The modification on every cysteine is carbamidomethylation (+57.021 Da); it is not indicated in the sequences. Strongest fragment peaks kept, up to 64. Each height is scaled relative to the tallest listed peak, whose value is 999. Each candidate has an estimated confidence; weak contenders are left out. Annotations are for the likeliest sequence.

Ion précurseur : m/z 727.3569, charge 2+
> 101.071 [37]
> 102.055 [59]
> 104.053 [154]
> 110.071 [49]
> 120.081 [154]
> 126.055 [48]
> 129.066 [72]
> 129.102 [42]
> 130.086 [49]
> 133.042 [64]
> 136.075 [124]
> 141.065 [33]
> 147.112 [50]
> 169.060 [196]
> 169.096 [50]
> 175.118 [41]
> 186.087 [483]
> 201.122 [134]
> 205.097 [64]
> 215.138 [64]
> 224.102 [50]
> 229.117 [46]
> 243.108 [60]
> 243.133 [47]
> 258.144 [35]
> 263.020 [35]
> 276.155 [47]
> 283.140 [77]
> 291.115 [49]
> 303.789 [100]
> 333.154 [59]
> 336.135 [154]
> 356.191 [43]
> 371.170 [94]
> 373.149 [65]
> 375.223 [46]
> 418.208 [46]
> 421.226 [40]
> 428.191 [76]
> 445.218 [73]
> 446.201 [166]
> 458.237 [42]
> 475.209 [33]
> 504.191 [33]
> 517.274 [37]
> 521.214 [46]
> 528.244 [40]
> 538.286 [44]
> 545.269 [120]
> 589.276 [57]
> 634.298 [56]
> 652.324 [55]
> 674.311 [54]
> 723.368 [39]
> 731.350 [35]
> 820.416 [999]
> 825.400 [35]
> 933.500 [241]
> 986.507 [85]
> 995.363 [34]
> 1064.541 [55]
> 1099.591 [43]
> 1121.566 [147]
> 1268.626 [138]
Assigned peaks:
| m/z | ion |
|---|---|
| 147.11 | y1 |
| 276.16 | y2 |
| 375.22 | y3 |
| 538.29 | y4 |
| 652.32 | y5 |
| 723.37 | y6 |
| 820.42 | y7 |
| 933.50 | y8 |
| 1064.54 | y9 |
| 1121.57 | y10 |
| 1268.63 | y11 |
| 186.09 | b2 |
| 333.15 | b3 |
| 521.21 | b5 |
| 634.30 | b6 |
| 731.35 | b7 |
| 129.10 | y1-H2O |
| 130.09 | y1-NH3 |
| 258.14 | y2-H2O |
| 169.06 | b2-NH3 |
| 373.15 | b4-NH3 |
| 504.19 | b5-NH3 |
| 169.10 | internal PA |
| 201.12 | internal VE-CO |
| 205.10 | internal FG |
| 229.12 | internal VE |
| 283.14 | internal PAN |
| 336.14 | internal FGM |
| 446.20 | internal PANY |
| 545.27 | internal PANYV |
| 674.31 | internal PANYVE |
| 101.07 | Q immonium |
| 102.06 | E immonium |
| 104.05 | M immonium |
| 120.08 | F immonium |
| 136.08 | Y immonium |
Sequence: GQFGMIPANYVEK (high)
Monoisotopic mass: 1452.7071 Da
Mass error: -5.4 ppm
Protein match: LIM and SH3 domain protein Lasp-like (LOC116300074, A0A6P8IDY0)
Location: 227-239
Specificity: one end was not made by the enzyme
Residues whose order the peaks leave open: G1-Q2

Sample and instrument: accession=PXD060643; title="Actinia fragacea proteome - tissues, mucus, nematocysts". This sample is of Actinia fragacea origin. The sample: extract: SDT buffer protein extract, trypsin digest. The sample was digested using trypsin. MS instrument: Q Exactive HF | fragmentation: HCD.